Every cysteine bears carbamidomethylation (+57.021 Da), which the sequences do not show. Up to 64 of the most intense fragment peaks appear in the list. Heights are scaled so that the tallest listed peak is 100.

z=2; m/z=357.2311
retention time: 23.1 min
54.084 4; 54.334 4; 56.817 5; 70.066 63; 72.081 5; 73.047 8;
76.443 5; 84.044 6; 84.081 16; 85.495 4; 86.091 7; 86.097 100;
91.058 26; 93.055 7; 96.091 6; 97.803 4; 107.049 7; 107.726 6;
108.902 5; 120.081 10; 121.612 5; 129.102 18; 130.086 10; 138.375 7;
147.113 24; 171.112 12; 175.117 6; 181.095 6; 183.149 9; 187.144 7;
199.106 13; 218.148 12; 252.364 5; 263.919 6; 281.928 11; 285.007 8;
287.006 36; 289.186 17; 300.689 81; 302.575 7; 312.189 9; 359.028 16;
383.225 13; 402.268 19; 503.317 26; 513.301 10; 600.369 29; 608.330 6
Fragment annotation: y1 147.113 | y2 218.148 | y3 289.186 | y4 402.268 | y5 503.317 | y6 600.369 | y6(2+) 300.689 | b3 312.189 | y1-H2O 129.102 | y1-NH3 130.086 | a2 183.149 | int PT-CO 171.112 | int PT-H2O 181.095 | int PT 199.106 | int PTIA 383.225 | imm P 70.066 | imm K-NH3 84.081 | imm L/I 86.097
Peptide call: LPTIAAK, probability 0.99
Mods: none
Elemental formula: C33H60N8O9
Mass error: -0.9 ppm
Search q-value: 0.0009
Species: Aspergillus brasiliensis
Precursor neutral mass: 712.448 Da
Residues the ladder does not order: none

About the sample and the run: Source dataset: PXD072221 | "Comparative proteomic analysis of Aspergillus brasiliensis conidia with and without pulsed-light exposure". The sample comes from Aspergillus brasiliensis CBS 101740. Experimental condition: strain: CBS 101740; material: conidia; treatment: pulsed light; dose: 1.24 J/cm2. Protein digestion was performed with trypsin. The instrument used was Q Exactive HF.